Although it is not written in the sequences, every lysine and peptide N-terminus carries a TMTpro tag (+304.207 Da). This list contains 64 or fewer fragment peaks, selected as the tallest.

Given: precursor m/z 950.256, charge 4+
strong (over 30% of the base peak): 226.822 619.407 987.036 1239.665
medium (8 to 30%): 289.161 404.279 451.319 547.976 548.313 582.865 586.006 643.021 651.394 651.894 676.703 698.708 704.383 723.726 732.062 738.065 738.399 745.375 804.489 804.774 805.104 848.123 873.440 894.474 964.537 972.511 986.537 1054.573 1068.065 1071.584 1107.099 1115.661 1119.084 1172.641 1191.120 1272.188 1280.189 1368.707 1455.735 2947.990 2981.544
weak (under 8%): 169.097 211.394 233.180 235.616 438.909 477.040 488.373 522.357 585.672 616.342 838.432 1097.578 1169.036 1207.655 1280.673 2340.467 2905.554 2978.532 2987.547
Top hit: KIAENHPDQLGDTTTLSEPAVVQELVDNR, very high, 99%
Chemical formula: C151[13C]14H271N41[15N]4O56 | Calculated monoisotopic mass: 3797.0092 Da | Explained intensity: 34% | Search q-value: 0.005 | Source protein: Acetyl-coenzyme A synthetase (acsA, Q6MNF1) | Position in protein: 614-642
Annotated peaks:
y2	289.161
b9+++	547.976
b9+++ M+1	548.313
b5++	582.865
b10+++	585.672
b10+++ M+1	586.006
y5	616.342
b12+++	643.021
b6++	651.394
b6++ M+1	651.894
b13+++	676.703
y6	745.375
y7	873.440
y8	972.511
y9	1071.584
b15-NH3++	1107.099
y11	1239.665
b18++	1280.189
y12	1368.707
y13	1455.735

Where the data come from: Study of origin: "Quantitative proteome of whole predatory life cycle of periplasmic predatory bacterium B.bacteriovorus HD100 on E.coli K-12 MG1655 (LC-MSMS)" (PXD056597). Sample: Bdellovibrio bacteriovorus HD100. Experimental condition: strain: HD100 and K-12 MG1655; material: cell pellet; genotype: wild type; medium: Ca/HEPES buffer. Proteolytic enzyme: trypsin. These spectra were measured on Orbitrap Fusion Lumos.